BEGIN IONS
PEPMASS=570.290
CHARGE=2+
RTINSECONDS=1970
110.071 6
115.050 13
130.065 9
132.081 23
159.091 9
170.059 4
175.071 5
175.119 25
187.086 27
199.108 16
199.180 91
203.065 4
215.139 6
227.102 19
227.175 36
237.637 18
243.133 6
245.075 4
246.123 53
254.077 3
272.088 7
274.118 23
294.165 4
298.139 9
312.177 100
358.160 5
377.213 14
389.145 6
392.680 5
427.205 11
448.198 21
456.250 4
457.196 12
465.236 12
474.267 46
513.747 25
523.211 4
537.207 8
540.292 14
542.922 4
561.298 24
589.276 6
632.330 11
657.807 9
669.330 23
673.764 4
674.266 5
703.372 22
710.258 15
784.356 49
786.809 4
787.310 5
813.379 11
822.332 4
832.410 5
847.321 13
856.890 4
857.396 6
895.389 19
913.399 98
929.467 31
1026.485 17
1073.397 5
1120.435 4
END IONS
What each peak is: {"immonium H": 110.071, "y1": 175.119, "a2": 199.180, "int. LE-CO": 215.139, "b2": 227.175, "int. LE": 243.133, "int. ED": 245.075, "y2-H2O": 294.165, "y2": 312.177, "int. LED": 358.160, "y6(2+)": 392.680, "y3": 427.205, "y7-H2O(2+)": 448.198, "y8(2+)": 513.747, "y4": 540.292, "y5": 669.330, "y6": 784.356, "y7-H2O": 895.389, "y7": 913.399, "y8": 1026.485}
Suggested sequence: LLEDELDHR - very strong
Formula: C48H78N14O18; Monoisotopic mass: 1138.5619 Da; Backbone bonds with an ion: 8 of 8

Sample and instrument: The biological material was derived from Homo sapiens. How were the ions fragmented? By HCD.